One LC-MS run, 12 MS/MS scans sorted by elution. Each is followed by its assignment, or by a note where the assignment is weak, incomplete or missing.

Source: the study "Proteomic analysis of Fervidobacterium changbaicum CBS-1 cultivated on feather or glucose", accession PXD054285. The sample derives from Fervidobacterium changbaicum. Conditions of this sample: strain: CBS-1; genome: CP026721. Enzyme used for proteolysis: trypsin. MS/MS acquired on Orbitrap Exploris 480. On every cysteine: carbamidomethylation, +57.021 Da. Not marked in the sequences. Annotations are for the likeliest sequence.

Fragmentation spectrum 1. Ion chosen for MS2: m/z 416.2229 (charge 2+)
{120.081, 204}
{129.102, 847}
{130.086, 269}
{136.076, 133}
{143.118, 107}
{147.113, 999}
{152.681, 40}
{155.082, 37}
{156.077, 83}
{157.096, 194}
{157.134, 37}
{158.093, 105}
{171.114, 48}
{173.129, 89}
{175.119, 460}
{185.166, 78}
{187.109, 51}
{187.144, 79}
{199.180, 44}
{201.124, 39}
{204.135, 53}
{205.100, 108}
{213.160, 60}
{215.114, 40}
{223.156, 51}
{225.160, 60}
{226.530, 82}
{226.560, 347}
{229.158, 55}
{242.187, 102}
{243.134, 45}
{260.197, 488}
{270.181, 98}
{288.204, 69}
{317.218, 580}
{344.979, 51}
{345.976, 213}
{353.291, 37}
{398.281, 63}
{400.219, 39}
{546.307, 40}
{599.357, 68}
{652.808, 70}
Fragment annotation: nothing assigned
Candidate sequences: none found

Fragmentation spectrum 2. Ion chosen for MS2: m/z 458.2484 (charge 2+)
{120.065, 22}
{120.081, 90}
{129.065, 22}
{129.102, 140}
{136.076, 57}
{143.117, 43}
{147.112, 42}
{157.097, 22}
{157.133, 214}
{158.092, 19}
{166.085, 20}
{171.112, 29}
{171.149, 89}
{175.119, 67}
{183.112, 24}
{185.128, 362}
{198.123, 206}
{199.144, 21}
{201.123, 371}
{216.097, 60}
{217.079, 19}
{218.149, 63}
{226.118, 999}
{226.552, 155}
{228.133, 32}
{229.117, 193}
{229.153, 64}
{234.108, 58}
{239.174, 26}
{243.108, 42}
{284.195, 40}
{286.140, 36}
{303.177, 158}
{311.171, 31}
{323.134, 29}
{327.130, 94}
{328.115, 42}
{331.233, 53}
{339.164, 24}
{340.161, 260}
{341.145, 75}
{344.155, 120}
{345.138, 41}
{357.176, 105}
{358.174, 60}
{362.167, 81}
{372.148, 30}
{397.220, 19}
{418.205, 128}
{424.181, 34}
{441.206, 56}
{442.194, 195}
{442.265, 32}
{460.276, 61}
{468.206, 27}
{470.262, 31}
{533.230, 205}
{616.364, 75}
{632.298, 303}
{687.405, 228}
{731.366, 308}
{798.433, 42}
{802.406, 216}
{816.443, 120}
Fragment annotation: nothing assigned
Candidate sequences: unknown

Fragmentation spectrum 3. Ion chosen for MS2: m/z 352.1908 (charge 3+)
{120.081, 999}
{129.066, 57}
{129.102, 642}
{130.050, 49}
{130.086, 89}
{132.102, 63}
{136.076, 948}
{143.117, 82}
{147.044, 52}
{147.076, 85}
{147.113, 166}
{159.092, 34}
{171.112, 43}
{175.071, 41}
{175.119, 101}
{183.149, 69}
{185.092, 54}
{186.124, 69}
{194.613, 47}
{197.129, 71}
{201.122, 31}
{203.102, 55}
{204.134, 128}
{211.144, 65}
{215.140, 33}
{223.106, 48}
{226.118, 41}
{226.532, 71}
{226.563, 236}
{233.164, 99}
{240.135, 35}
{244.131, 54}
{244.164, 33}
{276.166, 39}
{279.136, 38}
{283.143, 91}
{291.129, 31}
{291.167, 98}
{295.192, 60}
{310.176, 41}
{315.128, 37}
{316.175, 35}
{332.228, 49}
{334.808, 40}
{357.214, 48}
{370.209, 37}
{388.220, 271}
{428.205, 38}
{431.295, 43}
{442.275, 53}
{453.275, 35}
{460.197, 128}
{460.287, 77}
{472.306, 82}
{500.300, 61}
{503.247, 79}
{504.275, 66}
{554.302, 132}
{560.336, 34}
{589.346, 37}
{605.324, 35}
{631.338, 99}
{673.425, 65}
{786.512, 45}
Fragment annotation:
147.113 → y1+
204.134 → y2+
291.167 → y3+
388.220 → y4+
194.613 → y4++
503.247 → y5+
631.338 → y6+
316.175 → y6++
129.102 → y1-H2O+
130.086 → y1-NH3+
186.124 → y2-H2O+
370.209 → y4-H2O+
283.143 → a2+
185.092 → int. PS
244.131 → int. KD
357.214 → int. LKD
120.081 → Imm-F
136.076 → Imm-Y
Candidate sequences: {"YFLKDPSGK": 0.95}
PTMs: none | Bonds covered: 6 of 8

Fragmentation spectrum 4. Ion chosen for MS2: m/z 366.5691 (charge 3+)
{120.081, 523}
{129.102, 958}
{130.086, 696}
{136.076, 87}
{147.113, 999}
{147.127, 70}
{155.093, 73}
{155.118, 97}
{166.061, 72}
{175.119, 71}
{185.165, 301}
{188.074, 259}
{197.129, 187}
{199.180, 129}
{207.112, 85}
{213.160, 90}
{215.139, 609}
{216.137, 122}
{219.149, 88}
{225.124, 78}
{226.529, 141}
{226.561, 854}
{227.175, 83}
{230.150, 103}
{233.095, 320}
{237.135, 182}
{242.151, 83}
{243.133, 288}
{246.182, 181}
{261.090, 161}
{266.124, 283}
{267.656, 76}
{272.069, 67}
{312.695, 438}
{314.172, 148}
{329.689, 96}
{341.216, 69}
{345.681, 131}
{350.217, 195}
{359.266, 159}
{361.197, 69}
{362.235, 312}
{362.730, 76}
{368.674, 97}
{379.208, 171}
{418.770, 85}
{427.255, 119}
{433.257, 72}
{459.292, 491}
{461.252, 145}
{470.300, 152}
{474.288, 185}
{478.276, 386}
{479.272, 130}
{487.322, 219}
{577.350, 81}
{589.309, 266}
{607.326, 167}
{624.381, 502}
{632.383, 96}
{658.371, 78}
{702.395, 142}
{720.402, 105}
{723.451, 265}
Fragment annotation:
147.113 → y1+
459.292 → y4+
230.150 → y4++
227.175 → b2+
427.255 → b4+
129.102 → y1-H2O+
130.086 → y1-NH3+
199.180 → a2+
314.172 → int. LEA
Candidate sequences: {"ILEALVPSKK": 0.80, "something else": 0.20}

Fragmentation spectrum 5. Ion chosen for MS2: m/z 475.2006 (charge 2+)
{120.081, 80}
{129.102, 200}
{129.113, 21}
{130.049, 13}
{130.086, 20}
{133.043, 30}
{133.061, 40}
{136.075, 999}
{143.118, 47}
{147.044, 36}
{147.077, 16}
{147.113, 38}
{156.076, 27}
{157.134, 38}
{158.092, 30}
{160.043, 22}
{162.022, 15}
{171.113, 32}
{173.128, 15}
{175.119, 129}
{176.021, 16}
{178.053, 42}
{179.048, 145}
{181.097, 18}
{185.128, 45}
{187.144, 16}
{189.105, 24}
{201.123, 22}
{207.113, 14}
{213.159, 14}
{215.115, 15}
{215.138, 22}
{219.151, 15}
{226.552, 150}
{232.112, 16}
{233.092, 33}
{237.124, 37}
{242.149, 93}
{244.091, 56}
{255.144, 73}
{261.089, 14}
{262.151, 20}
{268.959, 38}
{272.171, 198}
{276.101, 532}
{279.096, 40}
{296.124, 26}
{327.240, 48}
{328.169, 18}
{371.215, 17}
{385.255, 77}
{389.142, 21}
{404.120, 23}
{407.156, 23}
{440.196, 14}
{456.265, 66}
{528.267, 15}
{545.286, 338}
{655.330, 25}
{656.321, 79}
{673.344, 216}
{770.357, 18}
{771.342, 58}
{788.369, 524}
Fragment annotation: nothing assigned
Candidate sequences: none found

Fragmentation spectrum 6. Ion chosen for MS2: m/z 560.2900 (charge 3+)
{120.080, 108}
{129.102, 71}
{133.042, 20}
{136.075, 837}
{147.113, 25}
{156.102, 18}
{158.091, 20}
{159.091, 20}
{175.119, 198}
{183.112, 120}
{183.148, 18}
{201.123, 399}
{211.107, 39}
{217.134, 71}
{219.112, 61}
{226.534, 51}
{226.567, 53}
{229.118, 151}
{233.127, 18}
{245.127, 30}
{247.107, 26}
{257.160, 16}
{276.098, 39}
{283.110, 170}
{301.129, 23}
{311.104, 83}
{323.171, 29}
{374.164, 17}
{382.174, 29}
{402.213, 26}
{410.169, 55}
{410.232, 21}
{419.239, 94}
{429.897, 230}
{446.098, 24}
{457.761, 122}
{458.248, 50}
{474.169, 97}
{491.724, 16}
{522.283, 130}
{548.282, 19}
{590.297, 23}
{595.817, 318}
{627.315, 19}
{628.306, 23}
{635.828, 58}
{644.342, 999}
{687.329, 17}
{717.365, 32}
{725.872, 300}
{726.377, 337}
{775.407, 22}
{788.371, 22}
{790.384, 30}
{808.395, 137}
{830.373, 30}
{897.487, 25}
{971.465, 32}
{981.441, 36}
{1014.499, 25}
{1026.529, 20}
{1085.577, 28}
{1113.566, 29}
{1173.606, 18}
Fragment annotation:
175.119 → y1+
457.761 → y8++
522.283 → y9++
595.817 → y10++
644.342 → y11++
429.897 → y11+++
725.872 → y12++
775.407 → y13++
229.118 → b2+
158.091 → y1-NH3+
257.160 → y2-NH3+
897.487 → y8-NH3+
1026.529 → y9-NH3+
1173.606 → y10-NH3+
635.828 → y11-NH3++
717.365 → y12-NH3++
211.107 → b2-H2O+
201.123 → a2+
217.134 → int. PF-CO
245.127 → int. PF
120.080 → Imm-F
136.075 → Imm-Y
726.377 → y12++ iso1
Candidate sequences: {"EVYPFENRGEIAVR": 0.99}
PTMs: none | Bonds covered: 7 of 13
Apparently also in the isolation window: M[+15.9949]YYPEPFR, 2+, precursor 559.75. Ions: b2+ 311.104, y3+ 419.239, b3+ 474.169, y4+ 548.282, y6+ 808.395, y7+ 971.465

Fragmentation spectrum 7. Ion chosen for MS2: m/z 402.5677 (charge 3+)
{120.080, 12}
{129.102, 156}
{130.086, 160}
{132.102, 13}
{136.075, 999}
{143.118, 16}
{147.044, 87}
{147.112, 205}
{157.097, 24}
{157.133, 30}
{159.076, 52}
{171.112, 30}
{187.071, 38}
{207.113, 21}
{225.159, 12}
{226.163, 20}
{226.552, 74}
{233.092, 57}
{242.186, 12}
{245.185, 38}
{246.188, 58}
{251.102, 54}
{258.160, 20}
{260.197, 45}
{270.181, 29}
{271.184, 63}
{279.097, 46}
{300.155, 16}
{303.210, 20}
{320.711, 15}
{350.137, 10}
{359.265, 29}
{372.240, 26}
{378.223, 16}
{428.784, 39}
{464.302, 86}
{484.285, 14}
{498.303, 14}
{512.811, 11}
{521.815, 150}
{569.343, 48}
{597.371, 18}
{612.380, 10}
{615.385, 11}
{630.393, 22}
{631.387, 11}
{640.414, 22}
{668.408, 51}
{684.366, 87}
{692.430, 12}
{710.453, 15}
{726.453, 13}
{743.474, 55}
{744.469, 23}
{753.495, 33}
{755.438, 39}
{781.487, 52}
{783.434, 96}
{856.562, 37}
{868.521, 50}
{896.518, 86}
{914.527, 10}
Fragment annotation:
147.112 → y1+
260.197 → y2+
856.562 → y7+
428.784 → y7++
464.302 → y8++
279.097 → b2+
350.137 → b3+
129.102 → y1-H2O+
130.086 → y1-NH3+
242.186 → y2-H2O+
251.102 → a2+
484.285 → int. QKNI
136.075 → Imm-Y
Candidate sequences: {"DYAQKNILLK": 0.45, "something else": 0.55}

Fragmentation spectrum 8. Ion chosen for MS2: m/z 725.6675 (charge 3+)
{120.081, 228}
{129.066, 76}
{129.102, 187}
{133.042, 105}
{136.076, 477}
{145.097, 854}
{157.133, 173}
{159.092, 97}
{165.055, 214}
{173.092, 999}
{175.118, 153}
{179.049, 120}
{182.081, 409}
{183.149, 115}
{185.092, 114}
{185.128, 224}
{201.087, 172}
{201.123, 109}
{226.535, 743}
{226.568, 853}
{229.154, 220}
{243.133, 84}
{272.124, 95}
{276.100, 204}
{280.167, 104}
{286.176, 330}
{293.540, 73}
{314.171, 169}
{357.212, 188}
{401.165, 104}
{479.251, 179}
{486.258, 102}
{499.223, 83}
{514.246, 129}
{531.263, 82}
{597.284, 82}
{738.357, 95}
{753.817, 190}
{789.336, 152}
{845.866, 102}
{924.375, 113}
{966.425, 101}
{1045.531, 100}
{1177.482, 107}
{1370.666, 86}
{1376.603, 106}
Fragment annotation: nothing assigned
Candidate sequences: unknown

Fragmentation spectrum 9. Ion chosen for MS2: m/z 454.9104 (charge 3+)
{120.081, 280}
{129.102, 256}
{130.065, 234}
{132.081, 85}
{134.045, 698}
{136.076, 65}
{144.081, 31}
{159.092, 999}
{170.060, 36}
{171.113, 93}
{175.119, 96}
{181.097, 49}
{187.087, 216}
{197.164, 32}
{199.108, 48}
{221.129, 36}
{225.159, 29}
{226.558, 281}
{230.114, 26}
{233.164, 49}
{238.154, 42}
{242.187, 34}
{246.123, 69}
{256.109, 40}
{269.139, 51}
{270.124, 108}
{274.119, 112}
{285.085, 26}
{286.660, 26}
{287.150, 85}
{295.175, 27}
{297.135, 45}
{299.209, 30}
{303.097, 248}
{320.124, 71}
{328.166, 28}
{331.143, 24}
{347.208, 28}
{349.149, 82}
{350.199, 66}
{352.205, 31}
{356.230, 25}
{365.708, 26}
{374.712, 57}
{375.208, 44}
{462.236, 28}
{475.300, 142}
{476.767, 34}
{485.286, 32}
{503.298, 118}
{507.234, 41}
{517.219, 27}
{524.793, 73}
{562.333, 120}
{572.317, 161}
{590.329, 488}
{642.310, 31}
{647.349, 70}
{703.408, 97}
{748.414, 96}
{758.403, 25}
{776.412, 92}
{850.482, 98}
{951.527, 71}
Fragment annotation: nothing assigned
Candidate sequences: unknown

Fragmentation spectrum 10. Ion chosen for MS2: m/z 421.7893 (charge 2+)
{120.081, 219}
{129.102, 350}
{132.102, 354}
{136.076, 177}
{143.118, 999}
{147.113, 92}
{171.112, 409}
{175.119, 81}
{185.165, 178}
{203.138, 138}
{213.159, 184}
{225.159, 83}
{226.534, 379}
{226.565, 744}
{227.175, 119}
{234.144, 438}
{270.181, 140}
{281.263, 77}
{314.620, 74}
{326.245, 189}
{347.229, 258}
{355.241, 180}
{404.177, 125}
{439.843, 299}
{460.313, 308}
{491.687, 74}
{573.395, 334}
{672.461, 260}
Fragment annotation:
147.113 → y1+
234.144 → y2+
347.229 → y3+
460.313 → y4+
573.395 → y5+
672.461 → y6+
171.112 → b2+
270.181 → b3+
129.102 → y1-H2O+
143.118 → a2+
185.165 → int. LV-CO
213.159 → int. LV
227.175 → int. LL
326.245 → int. LVL
Candidate sequences: {"GLVLLISK": 0.45, "GIVLLISK": 0.45}
The I/L forms fit the peaks equally well.

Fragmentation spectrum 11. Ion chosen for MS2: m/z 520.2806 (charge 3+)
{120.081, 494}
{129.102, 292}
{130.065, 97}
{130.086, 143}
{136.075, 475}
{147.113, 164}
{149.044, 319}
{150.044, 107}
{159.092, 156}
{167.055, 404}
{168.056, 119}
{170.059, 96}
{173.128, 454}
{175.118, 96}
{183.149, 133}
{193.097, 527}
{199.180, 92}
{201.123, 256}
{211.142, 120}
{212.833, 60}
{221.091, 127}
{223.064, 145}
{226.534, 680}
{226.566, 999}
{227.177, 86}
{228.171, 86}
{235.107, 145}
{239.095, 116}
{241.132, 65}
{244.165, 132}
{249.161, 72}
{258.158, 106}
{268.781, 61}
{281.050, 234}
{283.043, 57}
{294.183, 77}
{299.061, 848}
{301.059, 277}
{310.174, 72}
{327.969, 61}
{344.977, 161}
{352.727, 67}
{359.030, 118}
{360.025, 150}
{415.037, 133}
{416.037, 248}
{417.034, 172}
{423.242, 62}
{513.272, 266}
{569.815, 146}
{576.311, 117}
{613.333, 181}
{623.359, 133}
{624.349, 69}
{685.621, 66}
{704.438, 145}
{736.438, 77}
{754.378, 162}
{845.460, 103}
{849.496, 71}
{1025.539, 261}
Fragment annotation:
147.113 → y1+
294.183 → y2+
1025.539 → y8+
513.272 → y8++
569.815 → y9++
613.333 → y10++
221.091 → b2+
129.102 → y1-H2O+
130.086 → y1-NH3+
193.097 → a2+
120.081 → Imm-F
136.075 → Imm-Y
Candidate sequences: {"GYISLPDRYLSFK": 0.90}
PTMs: none | Bonds covered: 6 of 12

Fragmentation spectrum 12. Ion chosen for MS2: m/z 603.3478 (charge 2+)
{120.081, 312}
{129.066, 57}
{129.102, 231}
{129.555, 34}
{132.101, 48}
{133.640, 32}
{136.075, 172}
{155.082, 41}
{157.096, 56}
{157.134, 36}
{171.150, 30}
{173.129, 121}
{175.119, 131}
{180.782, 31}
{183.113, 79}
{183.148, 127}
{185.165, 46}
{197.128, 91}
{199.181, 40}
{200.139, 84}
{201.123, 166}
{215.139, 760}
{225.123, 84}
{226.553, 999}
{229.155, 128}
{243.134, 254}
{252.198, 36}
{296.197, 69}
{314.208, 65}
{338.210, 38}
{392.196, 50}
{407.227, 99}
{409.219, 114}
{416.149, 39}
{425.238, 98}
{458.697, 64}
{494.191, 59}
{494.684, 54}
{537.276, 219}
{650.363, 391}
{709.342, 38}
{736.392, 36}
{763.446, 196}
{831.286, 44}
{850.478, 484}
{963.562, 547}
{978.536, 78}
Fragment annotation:
175.119 → y1+
409.219 → y3+
537.276 → y4+
650.363 → y5+
763.446 → y6+
850.478 → y7+
963.562 → y8+
243.134 → b2+
392.196 → y3-NH3+
225.123 → b2-H2O+
338.210 → b3-H2O+
425.238 → b4-H2O+
215.139 → a2+
173.129 → int. LS-CO
183.113 → int. LS-H2O
201.123 → int. LS
296.197 → int. ILS-H2O
314.208 → int. ILS
136.075 → Imm-Y
Candidate sequences: {"EILSLIQYAR": 0.99}
PTMs: none | Bonds covered: 7 of 9